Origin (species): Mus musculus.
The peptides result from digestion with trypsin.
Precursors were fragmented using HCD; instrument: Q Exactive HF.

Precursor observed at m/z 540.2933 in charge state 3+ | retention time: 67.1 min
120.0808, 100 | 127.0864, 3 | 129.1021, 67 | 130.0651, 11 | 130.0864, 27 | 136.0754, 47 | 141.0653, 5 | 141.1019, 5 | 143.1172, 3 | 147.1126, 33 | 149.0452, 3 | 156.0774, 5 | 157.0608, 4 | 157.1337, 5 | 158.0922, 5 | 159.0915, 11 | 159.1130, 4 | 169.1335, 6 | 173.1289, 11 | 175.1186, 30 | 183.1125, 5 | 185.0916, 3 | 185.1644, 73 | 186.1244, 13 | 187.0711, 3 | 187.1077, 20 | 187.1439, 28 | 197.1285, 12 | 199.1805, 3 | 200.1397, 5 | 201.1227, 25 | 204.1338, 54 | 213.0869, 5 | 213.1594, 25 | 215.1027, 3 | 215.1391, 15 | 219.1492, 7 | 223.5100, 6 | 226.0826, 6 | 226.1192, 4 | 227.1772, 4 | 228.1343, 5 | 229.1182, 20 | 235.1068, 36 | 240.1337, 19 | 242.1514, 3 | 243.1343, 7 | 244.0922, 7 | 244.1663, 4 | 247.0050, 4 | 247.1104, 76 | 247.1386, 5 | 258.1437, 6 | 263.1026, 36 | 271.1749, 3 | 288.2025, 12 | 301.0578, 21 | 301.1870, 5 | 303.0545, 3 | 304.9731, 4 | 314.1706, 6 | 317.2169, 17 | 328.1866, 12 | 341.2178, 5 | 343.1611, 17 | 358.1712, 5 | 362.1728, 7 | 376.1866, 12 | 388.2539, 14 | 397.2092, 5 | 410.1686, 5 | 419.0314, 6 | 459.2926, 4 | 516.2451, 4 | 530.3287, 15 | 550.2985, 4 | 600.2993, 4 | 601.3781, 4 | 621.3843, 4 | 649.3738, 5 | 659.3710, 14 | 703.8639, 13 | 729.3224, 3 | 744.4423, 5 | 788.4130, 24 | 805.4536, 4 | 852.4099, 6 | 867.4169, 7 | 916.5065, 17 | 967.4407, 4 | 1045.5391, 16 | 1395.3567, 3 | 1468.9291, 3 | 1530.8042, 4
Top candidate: VLDFVEKEEAAALGK
Chance of being right: 99%
PTMs: none
Monoisotopic mass: 1617.8614 Da
Error: -2.0 ppm
Intensity explained: 48%
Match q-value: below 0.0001
Protein match: Tripartite motif-containing 80 (Trim80, Q3V061)
Position in protein: 314-328
Measured neutral mass: 1617.858 Da
Residues the ladder does not order: V1-L2, F4-V5
Marked peaks: imm. F 120.0808 | y1-H2O 129.1021 | y1-NH3 130.0864 | y1 147.1126 | y3 2+ 159.1130 | a2 185.1644 | y2-H2O 186.1244 | y2-NH3 187.1077 | y2 204.1338 | b2 213.1594 | internal ALG 242.1514 | y3 317.2169 | b3 328.1866 | internal EAAA 343.1611 | internal DFV 362.1728 | internal LDF 376.1866 | y4 388.2539 | y5 459.2926 | y6 530.3287 | y7 659.3710 | y13 2+ 703.8639 | y8 788.4130 | y9 916.5065 | y10 1045.5391